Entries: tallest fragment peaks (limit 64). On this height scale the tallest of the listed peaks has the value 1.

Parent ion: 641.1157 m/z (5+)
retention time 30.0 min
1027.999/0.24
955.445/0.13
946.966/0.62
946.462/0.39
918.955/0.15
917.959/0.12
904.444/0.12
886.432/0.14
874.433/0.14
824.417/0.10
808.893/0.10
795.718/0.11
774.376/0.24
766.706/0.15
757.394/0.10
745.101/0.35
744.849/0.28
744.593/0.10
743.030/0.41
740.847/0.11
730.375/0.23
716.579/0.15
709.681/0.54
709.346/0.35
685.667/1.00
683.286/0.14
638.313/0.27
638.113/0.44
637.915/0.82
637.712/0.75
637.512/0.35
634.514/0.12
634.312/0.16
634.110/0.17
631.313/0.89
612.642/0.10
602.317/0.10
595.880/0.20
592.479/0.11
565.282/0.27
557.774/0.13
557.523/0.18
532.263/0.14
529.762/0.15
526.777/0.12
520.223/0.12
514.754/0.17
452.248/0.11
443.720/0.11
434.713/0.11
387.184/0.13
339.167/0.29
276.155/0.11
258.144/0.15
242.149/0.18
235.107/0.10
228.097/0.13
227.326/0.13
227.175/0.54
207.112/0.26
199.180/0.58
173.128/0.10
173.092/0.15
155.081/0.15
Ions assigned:
y(2) +EK 276.155
y(4) +DE 520.223
y(5) +Y 683.286
y(12)++ 774.376
y(14)++ +TV 874.433
y(15)++ +S 917.959
y(16)++ +G 946.462
y(16)+++ 631.313
y(17)++ +Y 1027.999
y(17)+++ 685.667
y(18)+++ +A 709.346
y(19)+++ +T 743.030
y(20)+++ +A 766.706
y(21)+++ +S 795.718
y(26)^5 595.880
b(2) +LL 227.175
b(6) 730.375
b(8) +SS 904.444
y(2)-H2O 258.144
y(3)-H2O 387.184
b(8)-H2O 886.432
a(2) 199.180
prec-H2O^5 637.512
prec-NH3^5 637.712
internal AT-H2O 155.081
internal AT 173.092
internal AY-CO 207.112
internal AY 235.107
internal LQ 242.149
prec-NH3^5 13C 637.915
prec-NH3^5 13C2 638.113
prec-NH3^5 13C3 638.313
y(18)+++ 13C 709.681
y(16)++ 13C 946.966
Leading candidate: LLLQM[Oxidation]DSSATAYGSTVSKRVAWHYDEEK
Est. probability: 99%
Runners-up: nothing close
PTMs: oxidation on M5
Formula: C140H217N37O47S
Calculated mass: 3200.5448 Da
Explained intensity: 71%
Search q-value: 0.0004
Neutral mass: 3200.542 Da
Order taken from the database: L3-D6, T15-V16, S17-H23, D25-E26, E27-K28

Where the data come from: Sample conditions: material: plasma. Digestion enzyme: trypsin. For these spectra the fragmentation method was HCD.